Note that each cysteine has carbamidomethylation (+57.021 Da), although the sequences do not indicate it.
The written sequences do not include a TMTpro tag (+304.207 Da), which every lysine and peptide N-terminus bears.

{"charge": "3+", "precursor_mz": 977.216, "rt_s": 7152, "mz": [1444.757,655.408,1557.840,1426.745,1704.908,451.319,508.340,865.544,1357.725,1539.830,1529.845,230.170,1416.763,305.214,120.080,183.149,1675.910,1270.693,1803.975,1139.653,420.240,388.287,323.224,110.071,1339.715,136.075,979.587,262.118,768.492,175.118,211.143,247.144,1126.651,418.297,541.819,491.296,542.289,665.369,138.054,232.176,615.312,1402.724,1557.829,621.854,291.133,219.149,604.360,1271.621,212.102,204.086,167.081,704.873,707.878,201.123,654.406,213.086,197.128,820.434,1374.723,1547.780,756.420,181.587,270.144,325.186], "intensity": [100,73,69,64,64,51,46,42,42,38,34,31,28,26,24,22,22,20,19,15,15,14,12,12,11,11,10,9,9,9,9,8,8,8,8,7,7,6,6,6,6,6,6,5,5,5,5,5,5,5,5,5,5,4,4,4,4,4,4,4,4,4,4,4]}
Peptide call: DKETGMSSLFVFNPIFGK
How sure: confident, 99%
Could also be: n/a
PTMs: only the fixed ones
Backbone bonds with an ion: 16 of 17
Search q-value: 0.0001
Source protein: ER membrane protein complex subunit 1 (Emc1, Q8C7X2)
Protein's organism: Mus musculus
Order not shown by the fragments: K2-E3
Fragment matches: 120.080 = F immonium; 183.149 = internal PI-CO; 201.123 = internal SL; 211.143 = internal PI; 212.102 = internal NP; 219.149 = internal FV-CO; 247.144 = internal FV; 262.118 = internal FN; 305.214 = tag ion; 325.186 = internal NPI; 420.240 = b1+; 451.319 = y1+; 491.296 = b3++; 508.340 = y2+; 541.819 = b4++; 655.408 = y3+; 768.492 = y4+; 865.544 = y5+; 979.587 = y6+; 1126.651 = y7+; 1139.653 = b5+; 1270.693 = b6+; 1339.715 = b7-H2O+; 1357.725 = b7+; 1416.763 = a8+; 1426.745 = b8-H2O+; 1444.757 = b8+; 1529.845 = a9+; 1539.830 = b9-H2O+; 1557.840 = b9+; 1704.908 = b10+; 1803.975 = b11+

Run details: The sample comes from Mus musculus. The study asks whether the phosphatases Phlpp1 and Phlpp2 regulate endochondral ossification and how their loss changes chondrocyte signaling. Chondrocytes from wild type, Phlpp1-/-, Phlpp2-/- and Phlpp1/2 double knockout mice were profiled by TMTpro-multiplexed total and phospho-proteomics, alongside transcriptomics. Proteins were cut into peptides with trypsin. Note that the instrument was Orbitrap Fusion Lumos.